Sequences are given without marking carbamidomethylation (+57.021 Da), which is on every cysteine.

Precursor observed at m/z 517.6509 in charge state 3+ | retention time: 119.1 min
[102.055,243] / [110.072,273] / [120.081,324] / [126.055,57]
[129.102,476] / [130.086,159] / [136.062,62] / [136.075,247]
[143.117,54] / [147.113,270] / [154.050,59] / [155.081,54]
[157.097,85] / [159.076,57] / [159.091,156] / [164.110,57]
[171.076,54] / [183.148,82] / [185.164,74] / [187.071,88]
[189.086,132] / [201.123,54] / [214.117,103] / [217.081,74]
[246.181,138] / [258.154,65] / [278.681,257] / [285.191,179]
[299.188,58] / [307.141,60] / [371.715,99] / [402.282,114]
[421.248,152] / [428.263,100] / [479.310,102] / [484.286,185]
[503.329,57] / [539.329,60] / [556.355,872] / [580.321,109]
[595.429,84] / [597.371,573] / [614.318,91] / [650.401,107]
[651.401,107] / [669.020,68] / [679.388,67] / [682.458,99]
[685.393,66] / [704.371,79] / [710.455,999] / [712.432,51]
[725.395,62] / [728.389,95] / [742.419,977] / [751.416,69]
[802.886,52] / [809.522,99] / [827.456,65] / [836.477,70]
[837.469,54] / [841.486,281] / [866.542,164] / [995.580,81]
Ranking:
1. DVRILLVGEPRVGK (prob. 99%)
Modified residues: none
Formula: C69H123N21O19
Precursor error: +0.3 ppm
Bond coverage: 8 of 13
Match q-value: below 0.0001
From protein: Mitochondrial Rho GTPase 1 (RHOT1, Q8IXI2)
Protein positions: 4-17
Identified fragments:
[102.055,243] = immonium E / [110.072,273] = ? / [120.081,324] = ? / [126.055,57] = ?
[129.102,476] = y1-H2O / [130.086,159] = y1-NH3 / [136.062,62] = ? / [136.075,247] = ?
[143.117,54] = ? / [147.113,270] = y1 / [154.050,59] = ? / [155.081,54] = ?
[157.097,85] = int VG / [159.076,57] = int GE-CO / [159.091,156] = ? / [164.110,57] = ?
[171.076,54] = ? / [183.148,82] = ? / [185.164,74] = ? / [187.071,88] = int GE
[189.086,132] = ? / [201.123,54] = ? / [214.117,103] = ? / [217.081,74] = ?
[246.181,138] = ? / [258.154,65] = ? / [278.681,257] = y5²⁺ / [285.191,179] = y3-H2O
[299.188,58] = b5²⁺ / [307.141,60] = ? / [371.715,99] = y7²⁺ / [402.282,114] = ?
[421.248,152] = y8²⁺ / [428.263,100] = ? / [479.310,102] = y13³⁺ / [484.286,185] = b4
[503.329,57] = ? / [539.329,60] = y5-NH3 / [556.355,872] = y5 / [580.321,109] = ?
[595.429,84] = ? / [597.371,573] = b5 / [614.318,91] = ? / [650.401,107] = ?
[651.401,107] = ? / [669.020,68] = ? / [679.388,67] = ? / [682.458,99] = a6
[685.393,66] = y6 / [704.371,79] = ? / [710.455,999] = b6 / [712.432,51] = ?
[725.395,62] = y7-NH3 / [728.389,95] = ? / [742.419,977] = y7 / [751.416,69] = ?
[802.886,52] = ? / [809.522,99] = b7 / [827.456,65] = ? / [836.477,70] = ?
[837.469,54] = ? / [841.486,281] = y8 / [866.542,164] = b8 / [995.580,81] = b9

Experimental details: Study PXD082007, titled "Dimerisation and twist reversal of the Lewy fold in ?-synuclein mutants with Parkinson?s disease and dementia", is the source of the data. The analysed material came from Homo sapiens. Sample details: material: brain; extract: sarkosyl-insoluble fraction; clinical group: Parkinson's disease; method: label-free LC-MS/MS, Q Exactive Plus. Proteins were digested with trypsin. Which fragmentation method? HCD.